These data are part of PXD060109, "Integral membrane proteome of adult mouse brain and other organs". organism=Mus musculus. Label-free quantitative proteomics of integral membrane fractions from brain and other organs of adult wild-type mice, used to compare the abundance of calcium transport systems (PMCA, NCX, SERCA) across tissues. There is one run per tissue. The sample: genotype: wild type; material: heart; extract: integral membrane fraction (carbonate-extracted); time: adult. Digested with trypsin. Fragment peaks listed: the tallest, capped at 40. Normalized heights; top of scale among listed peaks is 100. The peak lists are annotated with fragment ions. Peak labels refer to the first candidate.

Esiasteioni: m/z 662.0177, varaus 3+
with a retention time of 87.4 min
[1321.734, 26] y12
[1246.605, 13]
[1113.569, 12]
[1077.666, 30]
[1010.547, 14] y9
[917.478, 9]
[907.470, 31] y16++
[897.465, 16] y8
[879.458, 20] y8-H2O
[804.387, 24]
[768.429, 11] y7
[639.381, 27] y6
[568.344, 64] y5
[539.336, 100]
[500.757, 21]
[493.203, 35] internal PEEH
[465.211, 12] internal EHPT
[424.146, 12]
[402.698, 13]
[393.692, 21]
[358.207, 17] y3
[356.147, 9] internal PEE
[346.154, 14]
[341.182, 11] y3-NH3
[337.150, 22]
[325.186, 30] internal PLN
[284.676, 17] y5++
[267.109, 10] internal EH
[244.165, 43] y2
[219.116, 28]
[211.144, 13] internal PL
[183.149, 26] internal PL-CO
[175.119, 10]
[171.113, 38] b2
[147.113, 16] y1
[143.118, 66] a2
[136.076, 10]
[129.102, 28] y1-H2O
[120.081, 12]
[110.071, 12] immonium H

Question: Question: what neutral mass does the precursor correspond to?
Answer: Taking the proton mass 1.00728 off the m/z and then multiplying by 3 gives 1983.031 Da.

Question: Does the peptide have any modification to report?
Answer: Yes; formylation on T11.

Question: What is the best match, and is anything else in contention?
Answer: VAPEEHPTLLT(fo)EAPLNPK
Estimated confidence: highly likely, 90%
Also possible: none

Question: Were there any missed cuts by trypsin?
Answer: No, none.

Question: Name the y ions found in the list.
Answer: y1, y2, y3, y5, y6, y7, y8, y9, y12 and y16.